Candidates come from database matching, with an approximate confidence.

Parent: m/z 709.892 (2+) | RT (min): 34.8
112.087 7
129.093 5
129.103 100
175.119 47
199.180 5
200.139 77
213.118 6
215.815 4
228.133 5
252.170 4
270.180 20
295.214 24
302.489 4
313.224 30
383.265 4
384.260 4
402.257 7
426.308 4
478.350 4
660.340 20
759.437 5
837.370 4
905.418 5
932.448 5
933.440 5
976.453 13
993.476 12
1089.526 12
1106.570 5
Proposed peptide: AKIIAFDEEARR
Estimated probability: 99%
Other candidates: none close
Elemental formula: C62H103N19O19
Theoretical neutral mass: 1417.7678 Da
Intensity explained: 60%
Cleavages seen: 6 of 11
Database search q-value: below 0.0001
Measured neutral mass: 1417.769 Da
Order taken from the database: A1-K2, A5-D7, A10-R11
Assignments: y1+ at 175.119, y3+ at 402.257, y5+ at 660.340, y8+ at 993.476, y9+ at 1106.570, b2+ at 200.139, b3+ at 313.224, b4+ at 426.308, b7+ at 759.437, y7-NH3+ at 905.418, y8-NH3+ at 976.453, y9-NH3+ at 1089.526, b3-H2O+ at 295.214, immonium R-NH3 at 112.087

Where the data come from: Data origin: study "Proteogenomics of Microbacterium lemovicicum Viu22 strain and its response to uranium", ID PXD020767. The sample was prepared from Microbacterium sp. LEw-1055. Conditions of this sample: strain: Viu22. Proteolysis was carried out with trypsin. The mass spectrometer used for acquisition was Q Exactive HF.